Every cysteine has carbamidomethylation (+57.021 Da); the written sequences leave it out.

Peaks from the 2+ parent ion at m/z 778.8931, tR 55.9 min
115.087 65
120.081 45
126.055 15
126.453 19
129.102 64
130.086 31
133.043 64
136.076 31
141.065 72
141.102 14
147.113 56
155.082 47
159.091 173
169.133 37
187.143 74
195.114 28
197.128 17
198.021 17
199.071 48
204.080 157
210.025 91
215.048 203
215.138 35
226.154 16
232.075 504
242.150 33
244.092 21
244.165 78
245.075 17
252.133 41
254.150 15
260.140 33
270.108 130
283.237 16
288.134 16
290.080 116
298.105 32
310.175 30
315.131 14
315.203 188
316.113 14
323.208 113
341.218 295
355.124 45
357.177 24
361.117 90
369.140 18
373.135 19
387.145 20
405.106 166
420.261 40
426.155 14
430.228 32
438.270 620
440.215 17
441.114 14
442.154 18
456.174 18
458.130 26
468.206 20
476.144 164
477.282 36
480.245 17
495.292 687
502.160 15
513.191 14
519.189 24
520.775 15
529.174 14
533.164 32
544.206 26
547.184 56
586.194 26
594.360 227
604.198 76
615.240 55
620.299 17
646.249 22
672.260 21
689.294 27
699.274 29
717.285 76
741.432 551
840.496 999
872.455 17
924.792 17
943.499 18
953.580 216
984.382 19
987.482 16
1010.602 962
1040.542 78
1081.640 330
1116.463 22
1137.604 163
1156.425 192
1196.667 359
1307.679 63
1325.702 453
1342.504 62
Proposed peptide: ACEDAGIVFVGPPPK
Probability: 99%
Formula: C70H109N17O21S | Error: +0.8 ppm | Bonds covered: 13 of 14 | Protein: Uncharacterized protein (SMACR_01282, A0A8S8ZXI4) | Residues: 142-156 | Precursor neutral mass: 1555.772 Da
Explained peaks:
120.08: imm F
129.10: y1-H2O
130.09: y1-NH3
133.04: imm C(cam)
147.11: y1
155.08: int GP
195.11: int PP
204.08: a2
226.15: y2-H2O
232.08: b2
242.15: int AGI
244.09: int DAG
244.17: y2
245.08: int ED
252.13: int GPP
254.15: int VGP
290.08: int CE
298.11: int EDA-H2O
316.11: int EDA
323.21: y3-H2O
341.22: y3
357.18: int DAGI
361.12: b3
373.14: int EDAG
405.11: int CED
420.26: y4-H2O
438.27: y4
458.13: b4-H2O
476.14: b4
495.29: y5
519.19: a5
529.17: b5-H2O
547.18: b5
586.19: b6-H2O
594.36: y6
604.20: b6
689.29: a7
699.27: b7-H2O
717.29: b7
741.43: y7
840.50: y8
953.58: y9
1010.60: y10
1081.64: y11
1196.67: y12
1325.70: y13

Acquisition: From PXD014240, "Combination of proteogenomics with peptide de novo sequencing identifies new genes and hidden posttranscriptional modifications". The sample material stems from Sordaria macrospora. Recorded for this sample: strain: R19027 (wild type); genotype: wild type; genome: PRJNA391581; material: mycelium; time: 7 days; medium: BMM liquid medium; method: trypsin digestion, pH 8. Digested with trypsin.